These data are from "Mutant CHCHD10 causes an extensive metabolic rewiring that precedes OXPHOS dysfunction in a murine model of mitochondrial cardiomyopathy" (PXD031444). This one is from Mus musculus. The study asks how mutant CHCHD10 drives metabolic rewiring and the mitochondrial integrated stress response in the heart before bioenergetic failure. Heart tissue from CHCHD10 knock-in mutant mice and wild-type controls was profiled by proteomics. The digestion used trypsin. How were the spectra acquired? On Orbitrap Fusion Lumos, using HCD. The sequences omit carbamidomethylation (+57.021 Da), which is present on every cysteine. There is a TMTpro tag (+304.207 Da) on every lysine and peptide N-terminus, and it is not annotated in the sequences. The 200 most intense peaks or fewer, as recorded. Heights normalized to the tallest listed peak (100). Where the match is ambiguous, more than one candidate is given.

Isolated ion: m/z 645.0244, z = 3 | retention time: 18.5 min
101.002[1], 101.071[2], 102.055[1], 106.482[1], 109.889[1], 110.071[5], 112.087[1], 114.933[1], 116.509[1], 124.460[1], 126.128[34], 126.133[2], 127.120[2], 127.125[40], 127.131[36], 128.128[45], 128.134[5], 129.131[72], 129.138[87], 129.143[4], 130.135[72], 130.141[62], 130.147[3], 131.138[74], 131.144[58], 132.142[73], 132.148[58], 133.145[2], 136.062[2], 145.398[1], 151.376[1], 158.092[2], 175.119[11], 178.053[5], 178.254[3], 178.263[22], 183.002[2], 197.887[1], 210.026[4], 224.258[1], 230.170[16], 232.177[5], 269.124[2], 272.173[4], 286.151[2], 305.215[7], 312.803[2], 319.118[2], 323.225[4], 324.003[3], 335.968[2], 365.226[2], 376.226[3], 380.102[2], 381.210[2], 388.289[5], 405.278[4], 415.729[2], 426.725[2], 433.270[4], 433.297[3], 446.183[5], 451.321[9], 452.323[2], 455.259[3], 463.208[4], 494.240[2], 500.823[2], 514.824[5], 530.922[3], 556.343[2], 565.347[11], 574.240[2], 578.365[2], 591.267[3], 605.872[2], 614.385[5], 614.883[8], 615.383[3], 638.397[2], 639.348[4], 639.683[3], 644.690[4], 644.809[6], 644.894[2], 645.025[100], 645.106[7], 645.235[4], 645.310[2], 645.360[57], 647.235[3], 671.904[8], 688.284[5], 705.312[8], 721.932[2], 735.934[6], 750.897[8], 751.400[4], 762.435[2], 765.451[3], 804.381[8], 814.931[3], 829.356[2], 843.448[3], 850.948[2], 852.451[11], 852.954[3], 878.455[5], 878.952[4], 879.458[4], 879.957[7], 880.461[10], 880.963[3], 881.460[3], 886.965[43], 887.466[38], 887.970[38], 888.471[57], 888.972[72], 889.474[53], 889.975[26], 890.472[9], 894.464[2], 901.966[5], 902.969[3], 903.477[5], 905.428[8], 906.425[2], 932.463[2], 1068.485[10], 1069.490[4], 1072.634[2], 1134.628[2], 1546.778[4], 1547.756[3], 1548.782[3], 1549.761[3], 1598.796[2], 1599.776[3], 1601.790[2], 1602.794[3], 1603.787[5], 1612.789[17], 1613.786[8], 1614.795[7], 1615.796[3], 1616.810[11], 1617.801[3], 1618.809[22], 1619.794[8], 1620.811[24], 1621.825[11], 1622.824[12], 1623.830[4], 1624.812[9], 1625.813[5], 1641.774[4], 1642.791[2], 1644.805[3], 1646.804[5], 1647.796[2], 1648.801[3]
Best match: QKYTVNQCQR - 99%
Mods: only the fixed ones
Formula: C70[13C]14H139N21[15N]4O24S
Calculated mass: 1932.0497 Da
Precursor error: +0.9 ppm
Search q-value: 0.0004
Species: Mus musculus
Stretches of unproven order: C8-Q9
Fragment matches:
ion	m/z
y1	175.119
y3	463.208
y4	591.267
y5	705.312
y6	804.381
y7	905.428
y8	1068.485
y9^2+	750.897
b1	433.270
b2^2+	433.297
b3^2+	514.824
b4^2+	565.347
b5^2+	614.883
b6^2+	671.904
b7^2+	735.934
y1-NH3	158.092
y2-NH3	286.151
y3-NH3	446.183
y4-NH3	574.240
y5-NH3	688.284
b4-H2O^2+	556.343
b5-H2O^2+	605.872
a1	405.278
precursor-NH3^3+	639.348
precursor^3+	645.025
imm. Q	101.071
imm. R-NH3	112.087
tag ion	305.215
reporter ion	126.128
reporter ion	126.133
reporter ion	127.120
reporter ion	127.125
reporter ion	127.131
reporter ion	128.128
reporter ion	128.134
reporter ion	129.131
reporter ion	129.138
reporter ion	129.143
reporter ion	130.135
reporter ion	130.141
reporter ion	130.147
reporter ion	131.138
reporter ion	131.144
reporter ion	132.142
reporter ion	132.148
reporter ion	133.145
b5^2+ isotope	615.383
precursor-NH3^3+ isotope	639.683
y9^2+ isotope	751.400
y7 isotope	906.425
y8 isotope	1069.490